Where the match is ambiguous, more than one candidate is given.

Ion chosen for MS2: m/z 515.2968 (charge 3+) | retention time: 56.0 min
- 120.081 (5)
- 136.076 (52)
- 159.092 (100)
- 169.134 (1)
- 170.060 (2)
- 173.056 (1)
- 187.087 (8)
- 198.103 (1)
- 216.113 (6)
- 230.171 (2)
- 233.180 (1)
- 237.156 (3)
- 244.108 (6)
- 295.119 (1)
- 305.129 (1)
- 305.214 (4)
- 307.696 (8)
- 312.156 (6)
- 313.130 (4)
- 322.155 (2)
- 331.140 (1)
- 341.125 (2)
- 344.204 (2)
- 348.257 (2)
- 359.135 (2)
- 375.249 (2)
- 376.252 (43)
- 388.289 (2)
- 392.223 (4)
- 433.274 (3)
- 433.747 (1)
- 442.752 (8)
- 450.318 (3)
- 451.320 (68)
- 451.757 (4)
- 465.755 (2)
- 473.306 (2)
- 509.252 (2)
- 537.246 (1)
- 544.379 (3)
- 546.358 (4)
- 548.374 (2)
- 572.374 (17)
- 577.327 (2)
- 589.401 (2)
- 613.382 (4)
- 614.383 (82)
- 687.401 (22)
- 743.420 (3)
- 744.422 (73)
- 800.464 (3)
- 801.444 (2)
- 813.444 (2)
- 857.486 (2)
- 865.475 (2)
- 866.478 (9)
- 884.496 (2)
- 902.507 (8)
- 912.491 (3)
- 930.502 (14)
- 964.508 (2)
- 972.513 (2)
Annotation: 451.320 -> y1 +K[TMTpro], 614.383 -> y2 +Y, 307.696 -> y2 2+, 800.464 -> y3 +W, 857.486 -> y4 +G, 972.513 -> y5 +D, 376.252 -> b1 +[TMTpro]-A, 473.306 -> b2 +P, 572.374 -> b3 +V, 687.401 -> b4 +D, 744.422 -> b5 +G, 930.502 -> b6 +W, 392.223 -> y3-NH3 2+, 912.491 -> b6-H2O, 348.257 -> a1, 544.379 -> a3, 902.507 -> a6, 173.056 -> DG internal, 216.113 -> GW-CO internal, 244.108 -> GW internal, 312.156 -> PVD internal, 359.135 -> DGW internal, 136.076 -> Y immonium, 159.092 -> W immonium, 305.214 -> tag ion
Proposed peptide: [TMTpro]-APVDGWYK[TMTpro]
Confidence: 99%
Modifications: a TMTpro tag on the N-terminus and a TMTpro tag on K8; Elemental formula: C61[13C]14H112N12[15N]4O18; Calculated mass: 1542.8692 Da; Precursor error: -0.4 ppm; Explained intensity: 84%; Backbone bonds with an ion: 7 of 7; Protein: Protein kinase C gamma type (Prkcg, P63318); Residues: 269-276; Protein's organism: Mus musculus; Measured neutral mass: 1542.869 Da; Residues whose order the peaks leave open: none

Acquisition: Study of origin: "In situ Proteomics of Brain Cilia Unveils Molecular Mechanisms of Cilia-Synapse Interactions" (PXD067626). The analysed material came from Mus musculus. Sample details: extract: streptavidin-enriched biotinylated proteins; fraction: fraction 8. Proteins were proteolysed with trypsin. Fragmentation was carried out by HCD.